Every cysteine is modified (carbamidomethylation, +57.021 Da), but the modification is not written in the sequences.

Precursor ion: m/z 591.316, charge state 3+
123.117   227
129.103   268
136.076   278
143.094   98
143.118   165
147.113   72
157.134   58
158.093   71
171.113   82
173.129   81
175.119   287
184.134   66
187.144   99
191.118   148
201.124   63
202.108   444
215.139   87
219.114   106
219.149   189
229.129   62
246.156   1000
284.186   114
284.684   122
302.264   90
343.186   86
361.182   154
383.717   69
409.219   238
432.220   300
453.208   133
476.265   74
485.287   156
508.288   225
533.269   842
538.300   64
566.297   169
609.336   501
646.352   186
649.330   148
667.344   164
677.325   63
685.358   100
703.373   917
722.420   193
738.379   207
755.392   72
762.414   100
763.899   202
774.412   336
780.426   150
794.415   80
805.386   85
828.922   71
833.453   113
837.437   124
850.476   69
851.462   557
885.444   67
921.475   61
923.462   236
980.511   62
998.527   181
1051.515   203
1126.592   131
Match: IDSHITLAFAGLTADAR (99%)
PTMs: none; Theoretical neutral mass: 1770.9264 Da; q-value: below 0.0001; Source protein: Proteasome subunit alpha type (Esi_0003_0161, D7FW08); Taxon: Ectocarpus siliculosus; Measured neutral mass: 1770.926 Da; Order not fixed by the main ion series: I1-H4
Peak annotations:
123.117   227 = none
129.103   268 = none
136.076   278 = none
143.094   98 = none
143.118   165 = internal GL-CO
147.113   72 = none
157.134   58 = none
158.093   71 = y1-NH3
171.113   82 = internal GL
173.129   81 = none
175.119   287 = y1
184.134   66 = none
187.144   99 = internal IT-CO
191.118   148 = internal AF-CO
201.124   63 = a2
202.108   444 = none
215.139   87 = internal IT
219.114   106 = internal AF
219.149   189 = none
229.129   62 = y2-NH3
246.156   1000 = y2
284.186   114 = none
284.684   122 = none
302.264   90 = none
343.186   86 = y7-H2O++
361.182   154 = y3
383.717   69 = none
409.219   238 = none
432.220   300 = y4
453.208   133 = b4
476.265   74 = none
485.287   156 = none
508.288   225 = none
533.269   842 = y5
538.300   64 = a5
566.297   169 = b5
609.336   501 = none
646.352   186 = y6
649.330   148 = b6-H2O
667.344   164 = b6
677.325   63 = none
685.358   100 = y7-H2O
703.373   917 = y7
722.420   193 = none
738.379   207 = none
755.392   72 = none
762.414   100 = b7-H2O
763.899   202 = b15++
774.412   336 = y8
780.426   150 = b7
794.415   80 = none
805.386   85 = none
828.922   71 = none
833.453   113 = b8-H2O
837.437   124 = none
850.476   69 = none
851.462   557 = b8
885.444   67 = none
921.475   61 = y9
923.462   236 = none
980.511   62 = none
998.527   181 = b9
1051.515   203 = none
1126.592   131 = b11
Likely co-fragmented peptide: VFYRDIEQLTVYAR, 3+, precursor 591.65. Ions: y3 409.219, y4 508.288, y5 609.336, y6 722.420, b6 794.415, y7 850.476, b7 923.462, b8 1051.515

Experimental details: The sample was prepared from Ectocarpus siliculosus. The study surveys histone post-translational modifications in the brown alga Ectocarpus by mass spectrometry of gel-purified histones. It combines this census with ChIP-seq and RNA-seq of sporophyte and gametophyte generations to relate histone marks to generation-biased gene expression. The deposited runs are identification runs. The sample: strain: Ec32; material: histones from isolated nuclei; extract: acid-extracted histones, SDS-PAGE gel band, protease digest. Enzyme: trypsin. Setup: Q Exactive HF-X, HCD.